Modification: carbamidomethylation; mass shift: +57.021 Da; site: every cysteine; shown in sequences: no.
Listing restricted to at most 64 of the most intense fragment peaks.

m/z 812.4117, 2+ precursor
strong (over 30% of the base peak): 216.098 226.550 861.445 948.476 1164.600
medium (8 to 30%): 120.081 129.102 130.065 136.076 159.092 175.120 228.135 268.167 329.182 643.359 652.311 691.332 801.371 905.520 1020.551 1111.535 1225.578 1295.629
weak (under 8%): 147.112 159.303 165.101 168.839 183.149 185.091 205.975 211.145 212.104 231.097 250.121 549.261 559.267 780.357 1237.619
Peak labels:
m/z 175.120: y1
m/z 905.520: y7
m/z 1020.551: y8
m/z 1164.600: y10
m/z 216.098: b2
m/z 329.182: b3
m/z 136.076: imm Y
Candidate: TNLMGSDLYNNLIR 90%
Mods: none | Monoisotopic mass: 1622.8086 Da | Mass error: +0.1 ppm | Matched intensity: 24% | Order taken from the database: T1-N2, G5-S6, L8-I13

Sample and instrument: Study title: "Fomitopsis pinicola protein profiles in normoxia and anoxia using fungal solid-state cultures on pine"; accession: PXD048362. Organism of origin: Fomitopsis pinicola. The peptides result from digestion with trypsin. Data acquired on Orbitrap Exploris 480.